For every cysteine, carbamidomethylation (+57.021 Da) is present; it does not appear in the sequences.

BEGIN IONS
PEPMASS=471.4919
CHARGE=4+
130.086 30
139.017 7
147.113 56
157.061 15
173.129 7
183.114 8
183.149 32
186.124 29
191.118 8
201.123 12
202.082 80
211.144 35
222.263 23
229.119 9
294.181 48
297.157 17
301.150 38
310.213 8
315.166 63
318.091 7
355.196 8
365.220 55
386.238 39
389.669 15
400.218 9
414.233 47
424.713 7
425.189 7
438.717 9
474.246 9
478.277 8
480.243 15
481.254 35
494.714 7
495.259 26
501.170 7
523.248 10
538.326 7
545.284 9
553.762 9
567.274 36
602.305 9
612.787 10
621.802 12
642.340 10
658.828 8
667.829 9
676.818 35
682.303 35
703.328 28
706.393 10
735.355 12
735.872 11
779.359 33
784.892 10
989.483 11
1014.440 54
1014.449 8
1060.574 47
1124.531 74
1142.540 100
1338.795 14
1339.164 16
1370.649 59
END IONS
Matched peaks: -
Rank 1: not identified
Observed mass: 1881.938 Da

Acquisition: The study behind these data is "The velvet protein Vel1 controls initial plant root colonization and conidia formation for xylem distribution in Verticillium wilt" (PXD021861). Sample: Verticillium dahliae JR2. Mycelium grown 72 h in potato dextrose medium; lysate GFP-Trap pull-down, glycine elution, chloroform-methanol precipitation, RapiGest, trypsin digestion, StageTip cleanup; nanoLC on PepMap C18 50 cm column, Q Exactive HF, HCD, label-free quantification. Recorded for this sample: strain: JR2; material: mycelium; medium: potato dextrose medium; time: 72 h growth; extract: GFP-Trap affinity pull-down. Enzyme: trypsin. Spectrometer: Q Exactive HF. Fragment m/z values are singly charged equivalents where a charge could be assigned, and as recorded otherwise.